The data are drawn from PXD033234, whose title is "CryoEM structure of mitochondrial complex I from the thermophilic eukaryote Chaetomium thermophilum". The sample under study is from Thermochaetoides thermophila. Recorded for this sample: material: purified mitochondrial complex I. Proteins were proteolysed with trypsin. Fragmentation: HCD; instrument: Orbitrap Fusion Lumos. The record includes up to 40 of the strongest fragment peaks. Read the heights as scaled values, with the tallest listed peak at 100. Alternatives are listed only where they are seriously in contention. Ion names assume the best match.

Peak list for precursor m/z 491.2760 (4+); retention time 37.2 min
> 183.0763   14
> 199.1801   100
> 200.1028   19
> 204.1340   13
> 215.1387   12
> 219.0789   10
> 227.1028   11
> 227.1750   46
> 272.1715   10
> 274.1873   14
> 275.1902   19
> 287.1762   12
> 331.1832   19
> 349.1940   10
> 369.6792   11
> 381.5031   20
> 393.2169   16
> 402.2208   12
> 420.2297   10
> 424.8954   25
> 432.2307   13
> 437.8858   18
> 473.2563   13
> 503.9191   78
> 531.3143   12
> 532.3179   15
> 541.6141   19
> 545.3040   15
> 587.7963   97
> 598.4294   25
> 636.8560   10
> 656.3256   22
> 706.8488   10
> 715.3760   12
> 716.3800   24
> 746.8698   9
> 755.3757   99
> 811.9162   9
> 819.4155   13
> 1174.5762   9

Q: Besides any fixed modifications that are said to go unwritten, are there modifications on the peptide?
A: Negative.

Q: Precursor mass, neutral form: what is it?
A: Neutral mass = 4 × (m/z − 1.00728) = 1961.075 Da.

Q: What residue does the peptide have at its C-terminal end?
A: Arginine, R.

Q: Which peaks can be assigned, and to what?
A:
- 287.18: y(4)^2+
- 393.22: y(6)^2+ +PD
- 1174.58: y(9) +PYE
- 587.80: y(9)^2+
- 656.33: y(10)^2+ +H
- 437.89: y(10)^3+
- 706.85: y(11)^2+ +T
- 755.38: y(12)^2+ +P
- 503.92: y(12)^3+
- 811.92: y(13)^2+ +I
- 541.61: y(13)^3+
- 227.18: b(2) +LL
- 199.18: a(2)
- 227.10: internal-EP

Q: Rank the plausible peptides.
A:
* LLIIPTHPYEPDEIRR | 99%

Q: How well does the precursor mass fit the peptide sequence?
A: A theoretical m/z of 491.2756 puts the error at +0.7 ppm.

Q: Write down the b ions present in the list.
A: b2.

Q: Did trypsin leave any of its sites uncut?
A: Missed after R15; count 1.

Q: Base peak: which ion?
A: The peak at m/z 199.1801 comes from a(2), that is, the first 2 residues (LL), charge 1+, minus CO.